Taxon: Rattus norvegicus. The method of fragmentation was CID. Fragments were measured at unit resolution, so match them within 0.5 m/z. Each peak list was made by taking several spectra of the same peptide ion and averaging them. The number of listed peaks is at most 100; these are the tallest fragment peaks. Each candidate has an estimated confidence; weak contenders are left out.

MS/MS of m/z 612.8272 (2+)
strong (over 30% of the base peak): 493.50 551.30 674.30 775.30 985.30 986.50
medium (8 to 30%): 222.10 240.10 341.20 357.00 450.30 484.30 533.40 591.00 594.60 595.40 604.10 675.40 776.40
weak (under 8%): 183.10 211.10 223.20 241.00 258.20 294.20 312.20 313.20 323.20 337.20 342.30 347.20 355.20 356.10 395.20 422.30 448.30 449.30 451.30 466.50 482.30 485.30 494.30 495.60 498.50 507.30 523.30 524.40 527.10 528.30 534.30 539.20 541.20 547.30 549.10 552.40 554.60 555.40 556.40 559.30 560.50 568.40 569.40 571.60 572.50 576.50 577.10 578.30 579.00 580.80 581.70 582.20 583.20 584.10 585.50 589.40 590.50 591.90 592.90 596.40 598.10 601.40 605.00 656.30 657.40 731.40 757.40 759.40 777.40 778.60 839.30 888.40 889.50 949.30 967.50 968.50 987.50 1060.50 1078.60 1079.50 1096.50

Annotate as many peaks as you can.
222.10 b2-H2O
240.10 b2
422.30 a4
448.30 y4
449.30 y4 M+1
450.30 b4
451.30 b4 M+1
484.30 y9-H2O^2
493.50 y9^2
523.30 a5
533.40 b5-H2O
551.30 b5
552.40 b5 M+1
604.10 prec-H2O^2
656.30 y6-H2O
657.40 y6-H2O M+1
674.30 y6
675.40 y6 M+1
757.40 y7-H2O
775.30 y7
776.40 y7 M+1
888.40 y8
889.50 y8 M+1
967.50 y9-H2O
985.30 y9
1078.60 b10
1079.50 b10 M+1

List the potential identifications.
Q(pyro)KPITPETAEK
ID confidence: confident, 99%
Other candidates: -

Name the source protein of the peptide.
Cell division control protein 42 homolog (Cdc42, Q8CFN2), residues 134 to 144.

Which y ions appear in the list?
y4, y6, y7, y8 and y9.